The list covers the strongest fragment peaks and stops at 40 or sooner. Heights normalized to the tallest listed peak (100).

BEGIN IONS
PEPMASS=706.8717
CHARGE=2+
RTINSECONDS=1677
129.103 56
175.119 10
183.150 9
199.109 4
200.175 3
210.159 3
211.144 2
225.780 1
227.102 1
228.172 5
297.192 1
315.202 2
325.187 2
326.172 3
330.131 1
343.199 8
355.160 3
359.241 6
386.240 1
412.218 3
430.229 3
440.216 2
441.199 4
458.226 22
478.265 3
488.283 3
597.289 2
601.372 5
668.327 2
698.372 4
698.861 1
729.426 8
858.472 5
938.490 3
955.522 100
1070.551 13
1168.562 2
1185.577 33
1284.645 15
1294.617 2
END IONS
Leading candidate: KVDDPEQLEAIR
Confidence: secure, 99%
Precursor error: -1.3 ppm
Bonds covered: 10 of 11
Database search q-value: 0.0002
Measured neutral mass: 1411.729 Da
Peak assignments:
* 175.119 = y1 +R
* 359.241 = y3 +AI
* 488.283 = y4 +E
* 601.372 = y5 +L
* 729.426 = y6 +Q
* 858.472 = y7 +E
* 955.522 = y8 +P
* 478.265 = y8++
* 1070.551 = y9 +D
* 1185.577 = y10 +D
* 1284.645 = y11 +V
* 228.172 = b2 +KV
* 343.199 = b3 +D
* 458.226 = b4 +D
* 938.490 = y8-NH3
* 1168.562 = y10-NH3
* 210.159 = b2-H2O
* 211.144 = b2-NH3
* 325.187 = b3-H2O
* 326.172 = b3-NH3
* 440.216 = b4-H2O
* 441.199 = b4-NH3
* 200.175 = a2
* 315.202 = a3
* 430.229 = a4
* 199.109 = internal-PE-CO
* 227.102 = internal-PE
* 330.131 = internal-VDD
* 355.160 = internal-PEQ
* 597.289 = internal-PEQLE
* 668.327 = internal-PEQLEA

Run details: Enzyme used for proteolysis: trypsin. MS/MS fragmentation: HCD.